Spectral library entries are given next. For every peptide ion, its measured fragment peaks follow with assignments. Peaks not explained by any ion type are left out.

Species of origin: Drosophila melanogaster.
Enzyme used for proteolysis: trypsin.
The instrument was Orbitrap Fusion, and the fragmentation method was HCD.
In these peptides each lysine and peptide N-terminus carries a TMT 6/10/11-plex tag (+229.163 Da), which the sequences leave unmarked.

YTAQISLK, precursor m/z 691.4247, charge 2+
230.1695 999 tag ion
301.1496 18 int(TAQ)
365.2375 123 a1
376.2745 239 y1
393.2323 200 b1
466.2849 40 a2
476.2687 14 b2-H2O
489.3584 109 y2
494.2798 146 b2
537.3221 42 a3
547.3064 21 b3-H2O
565.3167 139 b3
576.3903 277 y3
665.3803 73 a4
682.4203 35 p-H2O++
689.4742 140 y4
693.3749 335 b4
778.4642 41 a5
800.5049 34 y5-NH3
806.4592 166 b5
817.5325 82 y5
865.4955 12 a6
875.4807 38 b6-H2O
888.5696 103 y6
893.4910 129 b6
988.5641 30 b7-H2O
989.6169 144 y7
1006.5747 41 b7
Probability: 99%

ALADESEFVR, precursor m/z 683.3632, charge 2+
120.0806 453 F immonium
158.0920 138 y1-NH3
175.1186 828 y1
199.0709 54 int(ES-H2O)
217.0815 75 int(ES)
219.1487 125 int(FV-CO)
230.1696 938 tag ion
245.0763 39 int(DE)
247.1435 70 int(FV)
257.1602 174 y2-NH3
273.2116 320 a1
274.1865 91 y2
301.2064 606 b1
364.1493 51 int(SEF)
386.2952 133 a2
404.2280 152 y3-NH3
414.2902 353 b2
421.2546 413 y3
485.3271 241 b3
550.2969 57 y4
600.3540 843 b4
637.3289 450 y5
674.3557 93 p-H2O++
701.4017 82 a5
729.3964 455 b5
748.3610 102 y6-H2O
766.3712 958 y6
788.4335 60 a6
798.4179 220 b6-H2O
816.4284 387 b6
864.3713 46 y7-NH3
881.3980 171 y7
917.4758 210 a7
927.4595 159 b7-H2O
945.4705 999 b7
952.4348 334 y8
1064.5433 138 a8
1065.5170 406 y9
1092.5381 350 b8
Probability: 99%

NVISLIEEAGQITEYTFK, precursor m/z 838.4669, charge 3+
136.0755 31 Y immonium
186.0870 147 int(GQ)
197.1280 73 int(IT-H2O)
203.1022 37 int(TE-CO)
215.1385 51 int(IT)
230.1696 223 tag ion
231.0970 93 int(TE)
241.0813 77 int(EE-H2O)
243.1333 105 int(IE)
257.1238 101 int(AGQ)
259.0918 205 int(EE)
265.1175 29 int(YT)
312.1181 55 int(EEA-H2O)
330.1287 40 int(EEA)
344.2121 102 b1
372.1755 61 int(IEE)
376.2746 476 y1
386.1660 36 int(EAGQ)
415.2854 66 a2
443.2802 249 b2
523.3428 501 y2
556.3643 378 b3
624.3904 519 y3
643.3961 492 b4
728.4853 78 a5
738.4697 235 b5-H2O
756.4800 999 b5
769.4424 37 y4-H2O
787.4536 472 y4
841.5692 37 a6
869.5641 617 b6
898.4857 60 y5-H2O
916.4960 223 y5
998.6063 379 b7
999.5338 47 y6-H2O
1017.5431 537 y6
1127.6483 218 b8
1130.6261 112 y7
1198.6854 101 b9
1255.7068 80 b10
1315.7063 35 y9
1316.7098 38 y9 M+1
1383.7655 37 b11
1384.7675 42 b11 M+1
Probability: 99%